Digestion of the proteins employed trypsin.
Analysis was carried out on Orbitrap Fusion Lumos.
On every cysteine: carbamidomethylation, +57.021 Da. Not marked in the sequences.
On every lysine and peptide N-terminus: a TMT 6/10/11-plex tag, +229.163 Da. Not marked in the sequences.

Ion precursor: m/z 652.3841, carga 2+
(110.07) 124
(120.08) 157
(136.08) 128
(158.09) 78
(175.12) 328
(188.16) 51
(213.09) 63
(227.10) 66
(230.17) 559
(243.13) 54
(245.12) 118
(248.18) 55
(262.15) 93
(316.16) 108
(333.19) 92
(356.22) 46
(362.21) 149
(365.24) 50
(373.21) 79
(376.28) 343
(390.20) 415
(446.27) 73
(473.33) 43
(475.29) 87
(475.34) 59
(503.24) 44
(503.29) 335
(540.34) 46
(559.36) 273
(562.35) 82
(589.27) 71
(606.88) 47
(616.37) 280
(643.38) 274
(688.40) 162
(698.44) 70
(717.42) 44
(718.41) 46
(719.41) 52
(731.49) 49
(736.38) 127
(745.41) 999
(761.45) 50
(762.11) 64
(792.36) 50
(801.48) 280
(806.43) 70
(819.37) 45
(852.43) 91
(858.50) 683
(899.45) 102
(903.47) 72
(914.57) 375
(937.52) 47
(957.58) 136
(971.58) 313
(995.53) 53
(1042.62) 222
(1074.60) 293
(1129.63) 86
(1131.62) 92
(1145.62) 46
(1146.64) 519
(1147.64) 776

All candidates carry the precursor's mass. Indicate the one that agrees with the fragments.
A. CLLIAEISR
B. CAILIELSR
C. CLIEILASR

CLIEILASR, option C.

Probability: 0.99
Fragment annotation:
745.41,b4
858.50,b5
230.17,cleaved tag
390.20,b1
914.57,y8
503.29,b2
175.12,y1
971.58,b6
801.48,y7
616.37,b3
643.38,precursor-18^2
559.36,y5
1042.62,b7
688.40,y6
362.21,a1
245.12,y2-17
316.16,y3-17
262.15,y2
333.19,y3
475.29,a2
158.09,y1-17
446.27,y4
243.13,int. IE
356.22,int. LIE
717.42,a4
Likely interfering peptide: AGYSQYVPEILEK, charge 3, m/z 652.37; its peaks: y1 376.28, y4 731.49, b5 736.38, b6 899.45, y6 957.58